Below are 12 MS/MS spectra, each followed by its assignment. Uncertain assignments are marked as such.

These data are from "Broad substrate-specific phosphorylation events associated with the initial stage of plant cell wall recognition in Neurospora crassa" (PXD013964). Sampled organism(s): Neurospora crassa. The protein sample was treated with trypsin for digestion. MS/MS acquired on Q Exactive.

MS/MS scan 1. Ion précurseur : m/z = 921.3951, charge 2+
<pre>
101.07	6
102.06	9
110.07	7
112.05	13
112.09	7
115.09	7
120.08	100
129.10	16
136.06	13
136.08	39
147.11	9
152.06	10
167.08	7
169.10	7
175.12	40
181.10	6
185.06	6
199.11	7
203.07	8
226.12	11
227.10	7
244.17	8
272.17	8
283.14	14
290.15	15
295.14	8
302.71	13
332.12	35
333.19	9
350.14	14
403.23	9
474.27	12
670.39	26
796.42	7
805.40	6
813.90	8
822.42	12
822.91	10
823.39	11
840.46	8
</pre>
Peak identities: 112.09 (imm. R-NH3) | 120.08 (imm. F) | 136.08 (imm. Y) | 175.12 (y1) | 185.06 (b2-H2O) | 203.07 (b2) | 290.15 (y2) | 332.12 (b3-H2O) | 350.14 (b3) | 403.23 (y3) | 474.27 (y4) | 670.39 (y6) | 840.46 (y8-H3PO4)
Candidates:
  DSFYSTSDTS(ph)PVAIDR selected as M+1 (60%)
  DSFYSTSDT(ph)SPVAIDR selected as M+1 (10%)
The peaks do not settle the modification site.
Observed mass: 1840.776 Da (M+1 peak)

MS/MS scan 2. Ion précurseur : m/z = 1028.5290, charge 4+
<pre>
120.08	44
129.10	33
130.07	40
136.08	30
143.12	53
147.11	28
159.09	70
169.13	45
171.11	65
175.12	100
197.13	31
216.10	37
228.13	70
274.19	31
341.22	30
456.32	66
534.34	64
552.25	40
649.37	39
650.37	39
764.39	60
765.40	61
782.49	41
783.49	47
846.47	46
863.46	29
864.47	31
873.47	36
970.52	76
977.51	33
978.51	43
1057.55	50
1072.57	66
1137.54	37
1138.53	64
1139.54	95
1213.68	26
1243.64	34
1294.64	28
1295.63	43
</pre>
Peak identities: 129.10 (y1-H2O) | 143.12 (a2) | 147.11 (y1) | 159.09 (imm. W) | 171.11 (b2) | 456.32 (y4) | 873.47 (y8) | 970.52 (y9) | 1057.55 (y10) | 1243.64 (y11) | 1294.64 (b12-H2O)
Candidates:
  LGTPVSMTQNPWNAILHVGHQNGTVTLWSPNSSEPLVK selected as M+1 (35%)
  LGTPVSMTQNPWNAILHVGHQN(deam)GTVTLWSPNSSEPLVK (15%)
Either deamidation, or the instrument picked a heavier isotope.
Observed mass: 4110.087 Da (M+1 peak)

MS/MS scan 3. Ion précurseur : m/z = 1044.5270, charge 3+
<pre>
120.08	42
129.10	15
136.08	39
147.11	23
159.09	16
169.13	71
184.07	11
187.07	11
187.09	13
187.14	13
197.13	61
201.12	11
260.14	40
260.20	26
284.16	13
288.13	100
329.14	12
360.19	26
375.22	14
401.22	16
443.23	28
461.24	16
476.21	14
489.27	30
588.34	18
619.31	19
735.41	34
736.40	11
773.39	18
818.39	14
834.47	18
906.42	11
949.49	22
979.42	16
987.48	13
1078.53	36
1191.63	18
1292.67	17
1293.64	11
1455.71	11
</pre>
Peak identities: 120.08 (imm. F) | 129.10 (y1-H2O) | 136.08 (imm. Y) | 147.11 (y1) | 159.09 (imm. W) | 169.13 (internal VP-CO) | 187.07 (internal GE) | 197.13 (internal VP) | 201.12 (internal LS) | 260.14 (a2) | 260.20 (y2) | 288.13 (b2) | 329.14 (internal VND) | 360.19 (internal PVY) | 375.22 (y3) | 401.22 (b3) | 476.21 (internal FVND) | 489.27 (y4) | 588.34 (y5) | 619.31 (internal PYSSAL) | 735.41 (y6) | 834.47 (y7) | 906.42 (b8) | 949.49 (y8) | 1078.53 (y9) | 1191.63 (y10) | 1292.67 (y11) | 1455.71 (y12)
Candidates:
  TWLPYSSALSSGEVPVYTLEDVFVNDIK selected as M+2 (99%)
Observed mass: 3130.559 Da (M+2 peak)

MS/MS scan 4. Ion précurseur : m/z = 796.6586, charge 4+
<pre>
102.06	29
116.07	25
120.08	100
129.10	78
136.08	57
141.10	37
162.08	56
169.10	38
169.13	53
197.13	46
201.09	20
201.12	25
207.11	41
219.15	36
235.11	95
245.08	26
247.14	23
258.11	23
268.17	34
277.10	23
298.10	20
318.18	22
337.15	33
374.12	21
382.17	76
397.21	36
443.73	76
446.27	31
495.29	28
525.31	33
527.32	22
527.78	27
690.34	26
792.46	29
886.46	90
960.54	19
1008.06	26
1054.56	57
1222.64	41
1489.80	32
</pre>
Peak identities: 102.06 (imm. E) | 120.08 (imm. F) | 129.10 (y1-H2O) | 136.08 (imm. Y) | 141.10 (internal AP-CO) | 169.10 (internal AP) | 169.13 (internal PV-CO) | 197.13 (internal PV) | 201.09 (internal EA) | 207.11 (a2) | 219.15 (internal FV-CO) | 235.11 (b2) | 245.08 (internal ED) | 247.14 (internal FV) | 258.11 (internal GEA) | 268.17 (internal PVA) | 318.18 (internal AFV) | 382.17 (b3) | 397.21 (internal AEPV) | 443.73 (y8++) | 446.27 (y4) | 525.31 (internal PVAEK) | 527.78 (y10++) | 690.34 (y6) | 886.46 (y8) | 1054.56 (y10) | 1222.64 (y12) | 1489.80 (y15)
Candidates:
  YAFVATEGEAEPVAEKPVAPAPAPVEDGNKK selected as M+2 (90%)
Observed mass: 3182.605 Da (M+2 peak)

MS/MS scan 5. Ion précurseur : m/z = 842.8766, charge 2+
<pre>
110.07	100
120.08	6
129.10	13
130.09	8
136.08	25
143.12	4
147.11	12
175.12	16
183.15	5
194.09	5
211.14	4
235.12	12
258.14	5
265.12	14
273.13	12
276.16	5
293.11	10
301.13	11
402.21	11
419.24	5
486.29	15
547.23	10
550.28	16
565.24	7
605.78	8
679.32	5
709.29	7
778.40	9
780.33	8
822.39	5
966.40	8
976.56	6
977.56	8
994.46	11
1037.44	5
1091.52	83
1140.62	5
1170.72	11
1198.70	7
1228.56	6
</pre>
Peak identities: 110.07 (imm. H) | 120.08 (imm. F) | 136.08 (imm. Y) | 175.12 (y1) | 235.12 (internal HP) | 265.12 (a2) | 273.13 (internal YH-CO) | 293.11 (b2) | 301.13 (internal YH) | 402.21 (y3-NH3) | 419.24 (y3) | 550.28 (y4) | 605.78 (y10-H2O++) | 679.32 (y5) | 778.40 (y6) | 994.46 (y8) | 1091.52 (y9) | 1228.56 (y10)
Candidates:
  EYYHPSEVEMPFR selected as M+1 (99%)
Observed mass: 1683.739 Da (M+1 peak)

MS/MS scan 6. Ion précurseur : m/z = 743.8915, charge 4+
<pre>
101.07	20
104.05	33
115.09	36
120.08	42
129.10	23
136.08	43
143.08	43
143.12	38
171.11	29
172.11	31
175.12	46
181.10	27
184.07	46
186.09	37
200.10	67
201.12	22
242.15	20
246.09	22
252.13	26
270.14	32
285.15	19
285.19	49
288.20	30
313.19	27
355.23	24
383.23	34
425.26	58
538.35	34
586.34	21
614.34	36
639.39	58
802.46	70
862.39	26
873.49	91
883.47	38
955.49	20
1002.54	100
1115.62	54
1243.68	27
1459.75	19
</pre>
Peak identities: 101.07 (imm. Q) | 104.05 (imm. M) | 115.09 (a2) | 136.08 (imm. Y) | 143.08 (b2) | 143.12 (internal GL-CO) | 171.11 (internal GL) | 175.12 (y1) | 186.09 (internal AN) | 200.10 (b3) | 242.15 (internal QL) | 246.09 (internal NM) | 252.13 (internal PTA-H2O) | 270.14 (internal PTA) | 285.15 (internal VAN) | 285.19 (a4) | 288.20 (y2) | 313.19 (b4) | 355.23 (internal AIVA) | 383.23 (internal LPTA) | 425.26 (y3) | 538.35 (y4) | 586.34 (a7) | 614.34 (b7) | 639.39 (y5) | 802.46 (y6) | 873.49 (y7) | 883.47 (b10) | 1002.54 (y8) | 1115.62 (y9) | 1243.68 (y10) | 1459.75 (y12)
Candidates:
  AAGLMGLPTAIVANMTSEQLEAYTLHLR selected as M+1 (95%)
Observed mass: 2971.537 Da (M+1 peak)

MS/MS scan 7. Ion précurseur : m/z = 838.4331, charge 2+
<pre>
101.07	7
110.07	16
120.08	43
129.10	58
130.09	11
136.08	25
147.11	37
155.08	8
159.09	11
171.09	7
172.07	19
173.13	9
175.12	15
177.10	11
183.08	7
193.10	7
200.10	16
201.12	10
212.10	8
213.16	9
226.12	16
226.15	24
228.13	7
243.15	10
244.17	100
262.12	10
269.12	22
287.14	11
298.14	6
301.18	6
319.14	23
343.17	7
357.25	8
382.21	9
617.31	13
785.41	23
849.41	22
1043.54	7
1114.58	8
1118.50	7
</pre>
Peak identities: 120.08 (imm. F) | 129.10 (y1-H2O) | 130.09 (y1-NH3) | 147.11 (y1) | 172.07 (b2) | 226.15 (y2-H2O) | 244.17 (y2) | 319.14 (b3) | 357.25 (y3) | 1043.54 (y9) | 1114.58 (y10) | 1118.50 (b10)
Candidates:
  NGFNKAELEDLSLPK selected as M+1 (60%)
  NGFN(deam)KAELEDLSLPK (35%)
Either deamidation, or the instrument picked a heavier isotope.
Observed mass: 1674.852 Da (M+1 peak)

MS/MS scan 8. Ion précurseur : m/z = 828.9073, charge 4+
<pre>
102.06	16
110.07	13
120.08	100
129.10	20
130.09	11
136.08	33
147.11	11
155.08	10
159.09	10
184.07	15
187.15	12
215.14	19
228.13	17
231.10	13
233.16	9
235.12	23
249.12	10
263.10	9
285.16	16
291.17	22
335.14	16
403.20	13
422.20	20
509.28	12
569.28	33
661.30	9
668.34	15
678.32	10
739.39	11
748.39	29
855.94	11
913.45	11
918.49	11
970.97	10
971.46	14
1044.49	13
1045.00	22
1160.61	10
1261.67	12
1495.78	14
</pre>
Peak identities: 102.06 (imm. E) | 110.07 (imm. H) | 120.08 (imm. F) | 129.10 (y1-H2O) | 130.09 (y1-NH3) | 136.08 (imm. Y) | 147.11 (y1) | 187.15 (internal TL-CO) | 215.14 (internal TL) | 228.13 (b2) | 235.12 (internal PH) | 249.12 (internal FT) | 263.10 (internal FD) | 285.16 (b3) | 291.17 (y3) | 335.14 (internal NGY) | 422.20 (y4) | 569.28 (y5) | 668.34 (y6) | 678.32 (b6-H2O) | 739.39 (y13-H2O++) | 748.39 (y13++) | 855.94 (y16++) | 913.45 (y17++) | 918.49 (y8) | 970.97 (y18++) | 1044.49 (y19++) | 1045.00 (y19++ isotope) | 1160.61 (y10) | 1261.67 (y11) | 1495.78 (y13)
Candidates:
  INGYFTLATEIFDDSGAPHTLEHLVFMGSK selected as M+2 (99%)
Observed mass: 3311.600 Da (M+2 peak)

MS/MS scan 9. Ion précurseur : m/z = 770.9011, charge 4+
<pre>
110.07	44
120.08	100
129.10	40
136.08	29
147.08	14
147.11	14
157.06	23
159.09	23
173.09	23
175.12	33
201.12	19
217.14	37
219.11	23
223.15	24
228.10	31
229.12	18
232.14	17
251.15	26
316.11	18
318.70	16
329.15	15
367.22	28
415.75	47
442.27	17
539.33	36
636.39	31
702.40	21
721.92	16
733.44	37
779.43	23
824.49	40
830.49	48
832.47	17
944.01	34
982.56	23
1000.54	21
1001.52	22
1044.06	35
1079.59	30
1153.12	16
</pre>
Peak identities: 120.08 (imm. F) | 147.08 (a2) | 157.06 (b2-H2O) | 173.09 (internal AT) | 175.12 (y1) | 201.12 (internal SI) | 219.11 (internal FA) | 228.10 (b3-H2O) | 229.12 (internal DL) | 316.11 (internal AED) | 318.70 (y6++) | 329.15 (b4-H2O) | 367.22 (y7++) | 415.75 (y8++) | 442.27 (y4) | 539.33 (y5) | 636.39 (y6) | 721.92 (y14++) | 733.44 (y7) | 779.43 (y15++) | 830.49 (y8) | 944.01 (y18++) | 1000.54 (y19++) | 1044.06 (y20++) | 1079.59 (y21++) | 1153.12 (y22++)
Candidates:
  SSATAEDLFASITLDDRPSGSKPPPPPVAR selected as M+1 (90%)
Observed mass: 3079.575 Da (M+1 peak)

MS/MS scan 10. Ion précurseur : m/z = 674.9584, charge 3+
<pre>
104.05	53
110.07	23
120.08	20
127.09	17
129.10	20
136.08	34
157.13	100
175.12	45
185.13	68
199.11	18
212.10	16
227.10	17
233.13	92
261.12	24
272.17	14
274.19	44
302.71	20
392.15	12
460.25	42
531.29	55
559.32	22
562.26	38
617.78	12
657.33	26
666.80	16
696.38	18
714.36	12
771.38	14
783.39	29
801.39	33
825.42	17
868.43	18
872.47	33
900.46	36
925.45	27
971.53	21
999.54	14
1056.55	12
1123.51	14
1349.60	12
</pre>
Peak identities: 104.05 (imm. M) | 110.07 (imm. H) | 136.08 (imm. Y) | 157.13 (a2) | 175.12 (y1) | 185.13 (b2) | 199.11 (internal PE-CO) | 227.10 (internal PE) | 233.13 (internal PY-CO) | 261.12 (internal PY) | 274.19 (y2) | 460.25 (y4) | 559.32 (y5) | 562.26 (y10-H3PO4++) | 696.38 (y6) | 825.42 (y7) | 1123.51 (y10-H3PO4) | 1349.60 (y12-H3PO4)
Candidates:
  AIMPYPES(ph)NDEHVGEVR (99%)
Observed mass: 2021.853 Da | Specificity: one end was not made by the enzyme

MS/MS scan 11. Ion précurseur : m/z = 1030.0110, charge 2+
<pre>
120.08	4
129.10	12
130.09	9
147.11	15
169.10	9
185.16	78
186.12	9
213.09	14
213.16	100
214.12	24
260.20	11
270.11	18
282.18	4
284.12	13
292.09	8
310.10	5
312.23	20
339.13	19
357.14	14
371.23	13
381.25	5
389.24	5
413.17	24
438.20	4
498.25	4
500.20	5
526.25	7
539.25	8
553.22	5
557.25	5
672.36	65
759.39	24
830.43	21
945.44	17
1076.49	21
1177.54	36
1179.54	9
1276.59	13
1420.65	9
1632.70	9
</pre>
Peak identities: 129.10 (y1-H2O) | 130.09 (y1-NH3) | 147.11 (y1) | 169.10 (internal PA) | 185.16 (a2) | 186.12 (internal VN-CO) | 213.09 (internal PD) | 213.16 (b2) | 214.12 (internal VN) | 260.20 (y2) | 270.11 (internal PDG) | 284.12 (internal PAD) | 312.23 (b3) | 357.14 (internal PDGS) | 371.23 (y3-H2O) | 389.24 (y3) | 413.17 (internal PADE) | 526.25 (internal PADEI) | 557.25 (internal PDGSVT) | 672.36 (y6) | 759.39 (y7) | 830.43 (y8) | 945.44 (y9) | 1076.49 (y10) | 1177.54 (y11) | 1276.59 (y12) | 1420.65 (y14)
Candidates:
  LVVNPDGSVTMDASPADEIK selected as M+1 (95%)
Observed mass: 2058.007 Da (M+1 peak)

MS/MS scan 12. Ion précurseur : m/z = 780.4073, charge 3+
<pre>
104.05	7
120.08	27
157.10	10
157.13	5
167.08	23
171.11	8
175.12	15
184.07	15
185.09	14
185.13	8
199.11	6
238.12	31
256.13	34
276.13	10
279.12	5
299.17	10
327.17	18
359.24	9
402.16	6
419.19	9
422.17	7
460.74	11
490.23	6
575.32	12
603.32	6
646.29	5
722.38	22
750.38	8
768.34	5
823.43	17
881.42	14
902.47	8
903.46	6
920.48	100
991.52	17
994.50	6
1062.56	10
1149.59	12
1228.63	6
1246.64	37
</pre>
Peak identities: 104.05 (imm. M) | 120.08 (imm. F) | 157.10 (internal PS-CO) | 157.13 (a2) | 167.08 (internal PS-H2O) | 171.11 (internal PT-CO) | 175.12 (y1) | 185.09 (internal PS) | 185.13 (b2) | 199.11 (internal PT) | 238.12 (internal PSA-H2O) | 256.13 (internal PSA) | 276.13 (internal FQ) | 279.12 (internal FM) | 327.17 (internal PSAA) | 359.24 (y3) | 419.19 (internal FQE(me)) | 422.17 (internal E(me)FM) | 460.74 (y8++) | 490.23 (internal AFQE(me)) | 575.32 (y5) | 603.32 (b5) | 722.38 (y6) | 750.38 (b6) | 823.43 (y7) | 881.42 (b7) | 902.47 (y8-H2O) | 903.46 (y8-NH3) | 920.48 (y8) | 991.52 (y9) | 994.50 (b8) | 1062.56 (y10) | 1149.59 (y11) | 1228.63 (y12-H2O) | 1246.64 (y12)
Candidates:
  LAFQE(me)FMIVPSAAPTFSEALR (85%)
Observed mass: 2338.200 Da